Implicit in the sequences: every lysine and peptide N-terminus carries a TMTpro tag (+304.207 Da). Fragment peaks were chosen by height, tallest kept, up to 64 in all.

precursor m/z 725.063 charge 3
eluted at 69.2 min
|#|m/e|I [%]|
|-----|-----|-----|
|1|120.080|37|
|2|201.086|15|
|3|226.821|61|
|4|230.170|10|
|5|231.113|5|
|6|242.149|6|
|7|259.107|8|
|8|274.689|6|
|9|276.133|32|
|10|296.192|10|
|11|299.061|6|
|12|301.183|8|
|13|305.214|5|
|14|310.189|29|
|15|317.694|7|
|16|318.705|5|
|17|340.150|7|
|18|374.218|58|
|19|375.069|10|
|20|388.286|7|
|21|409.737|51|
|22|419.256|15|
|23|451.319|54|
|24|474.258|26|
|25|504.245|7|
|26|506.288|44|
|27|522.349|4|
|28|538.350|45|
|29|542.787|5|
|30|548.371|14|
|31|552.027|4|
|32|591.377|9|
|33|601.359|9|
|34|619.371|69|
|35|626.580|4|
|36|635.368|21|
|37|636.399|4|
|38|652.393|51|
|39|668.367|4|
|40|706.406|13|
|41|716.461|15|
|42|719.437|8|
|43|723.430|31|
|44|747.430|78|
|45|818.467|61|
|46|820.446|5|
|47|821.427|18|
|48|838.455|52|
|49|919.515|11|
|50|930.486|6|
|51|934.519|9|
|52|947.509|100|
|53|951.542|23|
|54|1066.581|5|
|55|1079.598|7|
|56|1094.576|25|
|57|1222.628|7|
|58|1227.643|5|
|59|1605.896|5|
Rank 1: NSLQAEFQLDANSK
Assignment confidence: 99%
Mods: only the fixed ones
Formula: C82[13C]14H155N21[15N]4O31
Backbone bonds with an ion: 13 of 13
Source protein: ABC-type transport system, permease component (Bd0342, Q6MQW1)
Neutral mass: 2172.167 Da
Annotated peaks: 947.51: b6, 747.43: b4, 619.37: b3, 818.47: b5, 451.32: y1, 838.46: y5, 652.39: y3, 538.35: y2, 506.29: b2, 120.08: imm. F, 276.13: int FQ, 723.43: y4, 1094.58: b7, 951.54: y6, 635.37: y3-NH3, 821.43: y5-NH3, 201.09: int AE, 419.26: b1, 706.41: y4-NH3, 919.52: a6, 591.38: a3, 601.36: b3-H2O, 934.52: y6-NH3, 719.44: a4, 504.25: int FQLD, 1222.63: b8, 317.69: y3-H2O^2+, 1079.60: y7, 930.49: b6-NH3, 242.15: int LQ, 820.45: y5-H2O, 1066.58: a7, 305.21: tag ion

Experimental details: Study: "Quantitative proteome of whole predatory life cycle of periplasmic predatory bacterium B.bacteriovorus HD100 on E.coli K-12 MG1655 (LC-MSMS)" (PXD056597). The sample analysed here came from Bdellovibrio bacteriovorus HD100. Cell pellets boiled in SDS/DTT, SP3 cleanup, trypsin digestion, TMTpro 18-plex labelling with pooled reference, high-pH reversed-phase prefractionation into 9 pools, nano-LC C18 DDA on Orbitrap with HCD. Sample details: strain: HD100 and K-12 MG1655; material: cell pellet; genotype: wild type; medium: Ca/HEPES buffer. Protease: trypsin. The instrument in this experiment was Orbitrap Fusion Lumos.